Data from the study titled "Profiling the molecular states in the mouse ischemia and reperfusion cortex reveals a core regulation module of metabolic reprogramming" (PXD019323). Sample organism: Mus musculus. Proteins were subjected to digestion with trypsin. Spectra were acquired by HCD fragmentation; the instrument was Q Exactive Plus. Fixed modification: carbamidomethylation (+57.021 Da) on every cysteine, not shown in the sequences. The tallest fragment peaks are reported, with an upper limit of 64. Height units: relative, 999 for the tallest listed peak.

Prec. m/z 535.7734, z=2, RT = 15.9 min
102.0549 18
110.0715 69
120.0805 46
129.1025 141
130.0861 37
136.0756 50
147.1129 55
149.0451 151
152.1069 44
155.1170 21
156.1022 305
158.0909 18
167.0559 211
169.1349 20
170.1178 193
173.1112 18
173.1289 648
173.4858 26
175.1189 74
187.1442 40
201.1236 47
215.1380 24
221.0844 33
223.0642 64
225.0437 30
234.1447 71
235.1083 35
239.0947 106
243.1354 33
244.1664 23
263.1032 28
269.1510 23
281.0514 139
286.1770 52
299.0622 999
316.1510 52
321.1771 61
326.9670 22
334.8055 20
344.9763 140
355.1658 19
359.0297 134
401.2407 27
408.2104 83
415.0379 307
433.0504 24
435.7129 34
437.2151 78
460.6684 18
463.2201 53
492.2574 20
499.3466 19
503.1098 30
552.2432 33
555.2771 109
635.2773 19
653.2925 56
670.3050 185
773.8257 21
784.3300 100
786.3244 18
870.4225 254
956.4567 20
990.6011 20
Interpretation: SLK(+72.02)DFSSSK (prob. 75%) or none of these (prob. 25%)
Observed mass: 1069.532 Da
Ion assignments: 120.0805 [Imm-F], 129.1025 [y1-H2O], 130.0861 [y1-NH3], 147.1129 [y1], 173.1289 [a2], 201.1236 [b2], 234.1447 [y2], 321.1771 [y3], 401.2407 [b3], 408.2104 [y4], 435.7129 [y7²⁺], 463.2201 [internal-K(+72.02)DF], 492.2574 [y8²⁺], 555.2771 [y5], 670.3050 [y6], 870.4225 [y7]